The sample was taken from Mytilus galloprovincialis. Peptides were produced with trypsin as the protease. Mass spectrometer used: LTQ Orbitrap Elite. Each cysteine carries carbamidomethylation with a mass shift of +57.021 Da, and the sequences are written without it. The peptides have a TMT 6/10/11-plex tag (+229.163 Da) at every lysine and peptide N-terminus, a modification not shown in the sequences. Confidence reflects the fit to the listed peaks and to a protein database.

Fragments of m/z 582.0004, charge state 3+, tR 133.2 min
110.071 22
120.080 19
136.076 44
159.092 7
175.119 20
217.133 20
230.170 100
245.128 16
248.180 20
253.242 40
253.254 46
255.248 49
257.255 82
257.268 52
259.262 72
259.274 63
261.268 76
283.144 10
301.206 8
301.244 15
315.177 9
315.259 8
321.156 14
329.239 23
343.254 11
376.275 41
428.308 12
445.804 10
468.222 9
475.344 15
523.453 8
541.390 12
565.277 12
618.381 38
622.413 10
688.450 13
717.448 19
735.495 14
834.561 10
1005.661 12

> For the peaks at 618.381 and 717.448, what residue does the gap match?
The spacing comes out at 99.067. That corresponds to valine (V), residue mass 99.068.

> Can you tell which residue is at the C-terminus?
That is lysine (K).

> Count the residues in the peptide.
Number of residues: 11.

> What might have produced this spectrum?
ALFGVYQTCVK
Match confidence: 0.98

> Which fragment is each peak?
230.17 whole tag, 136.08 Y immonium, 376.28 y1, 618.38 b4, 717.45 b5, 120.08 F immonium, 475.34 y2, 301.21 b1